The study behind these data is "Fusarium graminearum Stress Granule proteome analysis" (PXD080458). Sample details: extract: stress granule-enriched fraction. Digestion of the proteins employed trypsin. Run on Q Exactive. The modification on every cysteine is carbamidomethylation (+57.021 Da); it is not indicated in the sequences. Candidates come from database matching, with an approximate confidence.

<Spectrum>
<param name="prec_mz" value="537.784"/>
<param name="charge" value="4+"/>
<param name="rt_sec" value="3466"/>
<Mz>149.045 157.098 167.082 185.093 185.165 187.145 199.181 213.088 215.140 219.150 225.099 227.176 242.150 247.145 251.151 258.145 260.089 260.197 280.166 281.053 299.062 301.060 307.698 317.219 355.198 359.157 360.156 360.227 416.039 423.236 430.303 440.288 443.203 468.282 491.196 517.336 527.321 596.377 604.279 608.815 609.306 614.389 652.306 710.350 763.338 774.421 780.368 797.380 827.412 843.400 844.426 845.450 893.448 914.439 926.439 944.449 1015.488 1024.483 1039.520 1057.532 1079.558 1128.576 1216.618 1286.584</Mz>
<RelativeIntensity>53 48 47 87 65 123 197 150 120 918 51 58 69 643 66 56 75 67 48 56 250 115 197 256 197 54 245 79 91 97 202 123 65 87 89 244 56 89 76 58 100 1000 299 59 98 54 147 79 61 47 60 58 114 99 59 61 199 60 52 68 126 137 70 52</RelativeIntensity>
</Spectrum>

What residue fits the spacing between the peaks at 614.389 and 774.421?
Gap 160.032: cysteine (C) with carbamidomethylation, residue mass 160.031.

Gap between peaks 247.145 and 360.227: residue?
A difference of 113.082 is observed; it matches leucine or isoleucine (L/I), residue mass 113.084.

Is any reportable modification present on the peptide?
No, there is none to report.

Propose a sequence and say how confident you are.
1. FVITSGDVIHSFACPSLGIK [very high, 99%]

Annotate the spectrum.
157.098 -> int(PS-CO); 167.082 -> int(PS-H2O); 185.093 -> int(PS); 187.145 -> int(IT-CO); 215.140 -> int(IT); 219.150 -> a2; 225.099 -> int(HS); 247.145 -> b2; 251.151 -> int(IH); 258.145 -> int(SLG); 260.089 -> int(SGD); 260.197 -> y2; 307.698 -> y6^2; 317.219 -> y3; 355.198 -> int(PSLG); 359.157 -> int(SGDV); 360.227 -> b3; 423.236 -> y8^2; 430.303 -> y4; 443.203 -> int(HSFA); 468.282 -> int(PSLGI); 517.336 -> y5; 596.377 -> y6-H2O; 608.815 -> y11^2; 614.389 -> y6; 774.421 -> y7; 844.426 -> y16^2; 845.450 -> y8; 1079.558 -> y10; 1216.618 -> y11
Probable second peptide in the scan: IIPDFMLQGGDFTR (3+), giving 227.176 -> b2; 652.306 -> y6; 780.368 -> y7; 893.448 -> y8; 1286.584 -> y11